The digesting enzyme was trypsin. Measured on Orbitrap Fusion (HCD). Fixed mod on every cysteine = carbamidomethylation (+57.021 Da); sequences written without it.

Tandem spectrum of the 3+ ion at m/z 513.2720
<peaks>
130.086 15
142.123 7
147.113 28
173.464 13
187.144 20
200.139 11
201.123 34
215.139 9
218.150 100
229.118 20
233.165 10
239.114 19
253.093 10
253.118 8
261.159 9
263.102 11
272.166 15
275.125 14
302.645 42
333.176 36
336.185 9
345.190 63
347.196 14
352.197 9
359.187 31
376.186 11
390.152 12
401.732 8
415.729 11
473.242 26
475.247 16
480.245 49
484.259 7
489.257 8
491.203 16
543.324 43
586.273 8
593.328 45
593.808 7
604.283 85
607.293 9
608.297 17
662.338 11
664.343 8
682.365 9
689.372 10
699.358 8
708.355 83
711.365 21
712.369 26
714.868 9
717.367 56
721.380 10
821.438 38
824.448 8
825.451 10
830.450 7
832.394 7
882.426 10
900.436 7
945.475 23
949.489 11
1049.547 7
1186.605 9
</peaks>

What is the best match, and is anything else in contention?
LTHHDILDLFDAK (confidence 99%)

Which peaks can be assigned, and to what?
147.113: y1+; 218.150: y2+; 333.176: y3+; 480.245: y4+; 593.328: y5+; 708.355: y6+; 821.438: y7+; 1049.547: y9+; 1186.605: y10+; 593.808: y10++; 662.338: y11++; 215.139: b2+; 352.197: b3+; 489.257: b4+; 604.283: b5+; 302.645: b5++; 717.367: b6+; 359.187: b6++; 830.450: b7+; 415.729: b7++; 945.475: b8+; 473.242: b8++; 130.086: y1-NH3+; 200.139: y2-H2O+; 201.123: y2-NH3+; 586.273: b5-H2O+; 699.358: b6-H2O+; 187.144: a2+; 689.372: a6+; 229.118: DI internal; 233.165: LF-CO internal; 239.114: TH internal; 253.093: HD internal; 261.159: LF internal; 263.102: FD internal; 275.125: HH internal; 376.186: DLF internal; 390.152: HHD internal; 491.203: THHD internal